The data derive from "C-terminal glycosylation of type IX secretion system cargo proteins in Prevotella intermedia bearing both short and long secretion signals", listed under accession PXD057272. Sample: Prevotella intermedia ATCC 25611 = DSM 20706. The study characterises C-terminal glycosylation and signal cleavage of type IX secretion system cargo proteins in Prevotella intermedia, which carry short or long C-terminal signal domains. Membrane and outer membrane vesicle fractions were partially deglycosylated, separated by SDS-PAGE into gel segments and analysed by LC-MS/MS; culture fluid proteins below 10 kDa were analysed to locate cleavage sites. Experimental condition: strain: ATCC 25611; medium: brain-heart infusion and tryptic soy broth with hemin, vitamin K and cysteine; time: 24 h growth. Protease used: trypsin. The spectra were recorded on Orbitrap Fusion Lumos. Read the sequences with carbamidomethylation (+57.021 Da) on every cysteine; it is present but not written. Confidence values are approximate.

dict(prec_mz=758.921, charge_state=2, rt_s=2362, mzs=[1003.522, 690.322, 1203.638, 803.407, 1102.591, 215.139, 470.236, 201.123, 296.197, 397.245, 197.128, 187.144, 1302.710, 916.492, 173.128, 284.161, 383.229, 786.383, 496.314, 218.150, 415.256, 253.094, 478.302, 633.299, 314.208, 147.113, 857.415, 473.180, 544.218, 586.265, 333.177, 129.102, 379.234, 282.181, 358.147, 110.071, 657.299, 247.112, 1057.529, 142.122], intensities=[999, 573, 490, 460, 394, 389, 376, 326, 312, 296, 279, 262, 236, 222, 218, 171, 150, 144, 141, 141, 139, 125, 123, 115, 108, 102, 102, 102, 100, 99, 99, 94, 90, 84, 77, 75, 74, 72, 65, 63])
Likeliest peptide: LTVTVSLLGYHDAK
Reliability: very strong, 99%
Theoretical neutral mass: 1515.8297 Da
Matched intensity: 82%
Backbone bonds with an ion: 12 of 13
Observed mass: 1515.827 Da
Stretches of unproven order: L1-T2
Marked peaks: 147.11 y1; 218.15 y2; 333.18 y3; 470.24 y4; 633.30 y5; 690.32 y6; 803.41 y7; 916.49 y8; 1003.52 y9; 1102.59 y10; 1203.64 y11; 1302.71 y12; 215.14 b2; 314.21 b3; 415.26 b4; 129.10 y1-H2O; 201.12 y2-NH3; 786.38 y7-NH3; 197.13 b2-H2O; 296.20 b3-H2O; 397.25 b4-H2O; 496.31 b5-H2O; 187.14 a2; 253.09 int HD; 473.18 int GYHD; 110.07 immonium H